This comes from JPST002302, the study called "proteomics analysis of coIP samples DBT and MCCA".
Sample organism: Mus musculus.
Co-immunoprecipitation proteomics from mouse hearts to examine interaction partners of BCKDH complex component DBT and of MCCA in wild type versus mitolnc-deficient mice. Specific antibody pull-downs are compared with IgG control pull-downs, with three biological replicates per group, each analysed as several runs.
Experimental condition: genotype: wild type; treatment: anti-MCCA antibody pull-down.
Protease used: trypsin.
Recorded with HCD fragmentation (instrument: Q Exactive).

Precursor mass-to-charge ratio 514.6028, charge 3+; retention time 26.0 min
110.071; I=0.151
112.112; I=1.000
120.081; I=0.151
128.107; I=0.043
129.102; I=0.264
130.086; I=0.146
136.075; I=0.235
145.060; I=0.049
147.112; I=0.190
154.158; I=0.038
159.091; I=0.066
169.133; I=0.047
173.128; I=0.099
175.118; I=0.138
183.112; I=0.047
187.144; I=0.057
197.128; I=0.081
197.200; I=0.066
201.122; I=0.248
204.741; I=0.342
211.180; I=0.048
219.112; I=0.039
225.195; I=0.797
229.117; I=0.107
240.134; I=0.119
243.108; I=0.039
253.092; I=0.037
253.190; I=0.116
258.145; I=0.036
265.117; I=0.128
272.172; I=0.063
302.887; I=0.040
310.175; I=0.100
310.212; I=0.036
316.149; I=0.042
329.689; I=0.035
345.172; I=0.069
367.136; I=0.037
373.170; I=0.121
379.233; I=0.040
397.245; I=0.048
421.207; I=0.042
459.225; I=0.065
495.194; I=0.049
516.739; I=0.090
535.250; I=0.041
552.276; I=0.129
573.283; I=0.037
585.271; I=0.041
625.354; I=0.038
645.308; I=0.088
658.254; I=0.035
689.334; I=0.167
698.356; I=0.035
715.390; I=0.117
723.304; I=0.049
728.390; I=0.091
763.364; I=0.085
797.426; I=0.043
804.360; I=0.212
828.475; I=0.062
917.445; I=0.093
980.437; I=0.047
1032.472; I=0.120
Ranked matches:
1. (+26.02)-LLGSLDIDHNQYK (highly likely, 85%)
Modified residues: an acetaldehyde adduct on the N-terminus | Calculated mass: 1540.7886 Da | Precursor mass error: -1.3 ppm | Bond coverage: 10 of 12 | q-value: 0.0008 | Neutral mass: 1540.787 Da
Peak assignments: 112.11: a1 | 225.20: a2 | 129.10: y1-H2O | 201.12: int SL | 136.08: imm Y | 804.36: y6 | 147.11: y1 | 689.33: y5 | 110.07: imm H | 130.09: y1-NH3 | 552.28: y4 | 373.17: int GSLD | 1032.47: y8 | 240.13: int LGS-H2O | 253.19: b2 | 229.12: int LD | 310.18: y2 | 173.13: int SL-CO | 917.45: y7 | 516.74: y8++ | 645.31: y11++ | 345.17: y5++ | 459.23: y7++ | 145.06: int GS | 495.19: int DHNQ | 397.25: b4 | 183.11: int SL-H2O | 421.21: y3-NH3 | 316.15: int SLD | 535.25: y4-NH3 | 379.23: b4-H2O | 243.11: int NQ | 625.35: b6 | 253.09: int DH | 367.14: int DHN | 573.28: y9++ | 258.15: int LGS | 310.21: b3